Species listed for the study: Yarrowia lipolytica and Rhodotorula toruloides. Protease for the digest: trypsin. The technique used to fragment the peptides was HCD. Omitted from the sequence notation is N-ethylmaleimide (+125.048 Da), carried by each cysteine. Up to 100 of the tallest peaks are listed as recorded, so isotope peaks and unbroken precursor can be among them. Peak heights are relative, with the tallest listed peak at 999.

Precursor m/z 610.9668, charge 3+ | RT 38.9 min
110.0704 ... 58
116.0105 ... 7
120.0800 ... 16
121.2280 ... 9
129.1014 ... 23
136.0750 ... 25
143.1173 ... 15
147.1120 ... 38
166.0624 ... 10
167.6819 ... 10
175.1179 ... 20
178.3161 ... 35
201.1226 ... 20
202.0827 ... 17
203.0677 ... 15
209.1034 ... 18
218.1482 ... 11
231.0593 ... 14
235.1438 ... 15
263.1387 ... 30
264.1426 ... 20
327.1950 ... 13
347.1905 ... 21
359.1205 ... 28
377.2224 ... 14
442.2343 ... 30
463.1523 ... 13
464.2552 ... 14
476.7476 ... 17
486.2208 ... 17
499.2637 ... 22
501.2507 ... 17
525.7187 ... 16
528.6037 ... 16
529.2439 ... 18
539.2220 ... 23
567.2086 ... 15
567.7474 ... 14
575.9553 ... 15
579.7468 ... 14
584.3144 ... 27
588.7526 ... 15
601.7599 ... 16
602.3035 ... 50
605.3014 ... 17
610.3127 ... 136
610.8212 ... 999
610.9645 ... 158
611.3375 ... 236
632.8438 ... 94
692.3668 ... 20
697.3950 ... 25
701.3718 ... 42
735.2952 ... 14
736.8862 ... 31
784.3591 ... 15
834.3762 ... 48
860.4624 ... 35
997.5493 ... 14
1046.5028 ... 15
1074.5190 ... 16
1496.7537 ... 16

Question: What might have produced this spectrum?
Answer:
  DDQAHPAVHYLHNSVK [0.99]

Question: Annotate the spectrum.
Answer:
147.1120	y1
584.3144	y5
697.3950	y6
860.4624	y7
499.2637	y8²⁺
632.8438	y11²⁺
701.3718	y12²⁺
736.8862	y13²⁺
231.0593	b2
359.1205	b3
567.2086	b5
735.2952	b7
834.3762	b8
486.2208	b9²⁺
567.7474	b10²⁺
129.1014	y1-H2O
692.3668	y12-H2O²⁺
784.3591	b14-H2O²⁺
203.0677	a2
539.2220	a5
605.3014	prec-NH3³⁺
610.9645	prec³⁺
202.0827	internal-NS
209.1034	internal-AH
110.0704	imm(H)
136.0750	imm(Y)

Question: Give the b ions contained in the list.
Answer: b2, b3, b5, b7, b8, b9 and b10.

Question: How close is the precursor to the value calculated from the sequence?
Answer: With a calculated m/z of 610.9676, the error comes to -1.3 ppm.

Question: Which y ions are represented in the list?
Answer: y1, y5, y6, y7, y8, y11, y12 and y13.